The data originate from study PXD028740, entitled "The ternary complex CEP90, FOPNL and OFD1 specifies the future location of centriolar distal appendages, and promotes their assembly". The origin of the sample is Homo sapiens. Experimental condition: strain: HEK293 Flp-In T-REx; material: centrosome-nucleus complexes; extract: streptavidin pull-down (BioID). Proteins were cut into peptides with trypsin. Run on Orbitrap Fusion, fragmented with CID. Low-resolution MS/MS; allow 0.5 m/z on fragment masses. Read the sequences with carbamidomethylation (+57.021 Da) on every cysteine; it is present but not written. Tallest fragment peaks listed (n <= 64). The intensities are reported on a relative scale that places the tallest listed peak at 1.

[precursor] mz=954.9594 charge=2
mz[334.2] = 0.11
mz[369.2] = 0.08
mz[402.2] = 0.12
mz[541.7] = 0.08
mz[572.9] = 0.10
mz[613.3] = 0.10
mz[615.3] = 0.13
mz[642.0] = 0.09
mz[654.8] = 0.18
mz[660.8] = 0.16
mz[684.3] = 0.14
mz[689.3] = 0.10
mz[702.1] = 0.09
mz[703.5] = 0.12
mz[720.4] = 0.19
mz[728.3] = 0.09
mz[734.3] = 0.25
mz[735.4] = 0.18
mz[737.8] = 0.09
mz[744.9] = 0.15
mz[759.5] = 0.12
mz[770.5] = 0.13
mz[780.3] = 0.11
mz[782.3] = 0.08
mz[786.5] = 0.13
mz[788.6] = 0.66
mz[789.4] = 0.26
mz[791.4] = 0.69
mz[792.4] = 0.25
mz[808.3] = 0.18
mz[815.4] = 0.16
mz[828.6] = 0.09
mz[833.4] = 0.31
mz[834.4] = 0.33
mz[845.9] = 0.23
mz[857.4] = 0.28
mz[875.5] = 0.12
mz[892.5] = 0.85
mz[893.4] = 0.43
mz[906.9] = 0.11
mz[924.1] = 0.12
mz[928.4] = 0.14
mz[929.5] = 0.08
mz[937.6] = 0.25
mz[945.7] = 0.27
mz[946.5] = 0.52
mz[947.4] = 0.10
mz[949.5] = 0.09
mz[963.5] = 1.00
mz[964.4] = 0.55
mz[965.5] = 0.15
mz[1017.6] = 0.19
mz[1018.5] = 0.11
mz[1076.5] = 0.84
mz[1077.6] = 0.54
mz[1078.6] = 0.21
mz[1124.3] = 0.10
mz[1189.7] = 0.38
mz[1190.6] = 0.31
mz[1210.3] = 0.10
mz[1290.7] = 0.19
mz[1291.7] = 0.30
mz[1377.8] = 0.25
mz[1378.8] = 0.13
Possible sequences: {"AFDPTSTLLATGGCDGAVR": "99%"}
Error: -0.3 ppm
Intensity explained: 60%
Backbone bonds with an ion: 11 of 18
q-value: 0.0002
Protein match: Transducin beta-like protein 3 (TBL3, Q12788)
Protein's organism: Homo sapiens
Observed mass: 1907.904 Da
Residues whose order the peaks leave open: A1-F2, P4-T5, G13-D15, G16-R19
Matched peaks:
mz[334.2] = 0.11 (b3)
mz[369.2] = 0.08 (none)
mz[402.2] = 0.12 (y4)
mz[541.7] = 0.08 (none)
mz[572.9] = 0.10 (none)
mz[613.3] = 0.10 (none)
mz[615.3] = 0.13 (none)
mz[642.0] = 0.09 (none)
mz[654.8] = 0.18 (none)
mz[660.8] = 0.16 (none)
mz[684.3] = 0.14 (none)
mz[689.3] = 0.10 (y14++)
mz[702.1] = 0.09 (none)
mz[703.5] = 0.12 (none)
mz[720.4] = 0.19 (b7)
mz[728.3] = 0.09 (none)
mz[734.3] = 0.25 (y7)
mz[735.4] = 0.18 (none)
mz[737.8] = 0.09 (none)
mz[744.9] = 0.15 (none)
mz[759.5] = 0.12 (none)
mz[770.5] = 0.13 (none)
mz[780.3] = 0.11 (none)
mz[782.3] = 0.08 (none)
mz[786.5] = 0.13 (none)
mz[788.6] = 0.66 (y16++)
mz[789.4] = 0.26 (none)
mz[791.4] = 0.69 (y8)
mz[792.4] = 0.25 (y8 M+1)
mz[808.3] = 0.18 (none)
mz[815.4] = 0.16 (b8-H2O)
mz[828.6] = 0.09 (none)
mz[833.4] = 0.31 (b8)
mz[834.4] = 0.33 (none)
mz[845.9] = 0.23 (y17++)
mz[857.4] = 0.28 (none)
mz[875.5] = 0.12 (none)
mz[892.5] = 0.85 (y9)
mz[893.4] = 0.43 (y9 M+1)
mz[906.9] = 0.11 (none)
mz[924.1] = 0.12 (none)
mz[928.4] = 0.14 (b9-H2O)
mz[929.5] = 0.08 (b9-H2O M+1)
mz[937.6] = 0.25 (none)
mz[945.7] = 0.27 (none)
mz[946.5] = 0.52 (none)
mz[947.4] = 0.10 (none)
mz[949.5] = 0.09 (none)
mz[963.5] = 1.00 (y10)
mz[964.4] = 0.55 (y10 M+1)
mz[965.5] = 0.15 (none)
mz[1017.6] = 0.19 (b10)
mz[1018.5] = 0.11 (b10 M+1)
mz[1076.5] = 0.84 (y11)
mz[1077.6] = 0.54 (y11 M+1)
mz[1078.6] = 0.21 (none)
mz[1124.3] = 0.10 (none)
mz[1189.7] = 0.38 (y12)
mz[1190.6] = 0.31 (y12 M+1)
mz[1210.3] = 0.10 (none)
mz[1290.7] = 0.19 (y13)
mz[1291.7] = 0.30 (none)
mz[1377.8] = 0.25 (y14)
mz[1378.8] = 0.13 (y14 M+1)